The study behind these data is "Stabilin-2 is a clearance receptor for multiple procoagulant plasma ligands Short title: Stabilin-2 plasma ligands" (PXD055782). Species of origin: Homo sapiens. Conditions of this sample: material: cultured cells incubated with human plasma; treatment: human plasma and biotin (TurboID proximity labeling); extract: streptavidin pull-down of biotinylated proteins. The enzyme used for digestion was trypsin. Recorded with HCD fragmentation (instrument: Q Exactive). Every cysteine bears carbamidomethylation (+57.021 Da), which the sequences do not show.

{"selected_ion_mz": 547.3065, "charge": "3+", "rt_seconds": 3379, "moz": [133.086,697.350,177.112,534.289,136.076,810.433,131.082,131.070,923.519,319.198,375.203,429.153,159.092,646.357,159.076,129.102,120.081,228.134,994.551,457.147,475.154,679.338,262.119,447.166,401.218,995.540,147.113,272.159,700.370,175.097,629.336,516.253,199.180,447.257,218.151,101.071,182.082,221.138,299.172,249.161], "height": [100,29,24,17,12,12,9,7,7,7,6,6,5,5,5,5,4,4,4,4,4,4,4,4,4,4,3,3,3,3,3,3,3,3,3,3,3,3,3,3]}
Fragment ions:
y6: 697.35
y5: 534.29
imm Y: 136.08
y7: 810.43
a2: 131.08
y8: 923.52
y3: 319.20
internal LFN: 375.20
b6: 646.36
b2: 159.08
y1-H2O: 129.10
imm F: 120.08
internal NL: 228.13
y9: 994.55
y6-H2O: 679.34
internal FN: 262.12
b4-H2O: 401.22
y1: 147.11
b3: 272.16
b7-NH3: 700.37
b6-NH3: 629.34
b5-NH3: 516.25
y4: 447.26
y2: 218.15
imm Q: 101.07
internal NLA: 299.17
Suggested sequence: SALFNLALLYSQTAK
Estimated confidence: firm
PTMs: none
Chemical formula: C76H122N18O22
Source protein: Protein O-mannosyl-transferase TMTC3 (TMTC3, Q6ZXV5)
Protein positions: 704-718
Protein's organism: Homo sapiens
Neutral mass: 1638.898 Da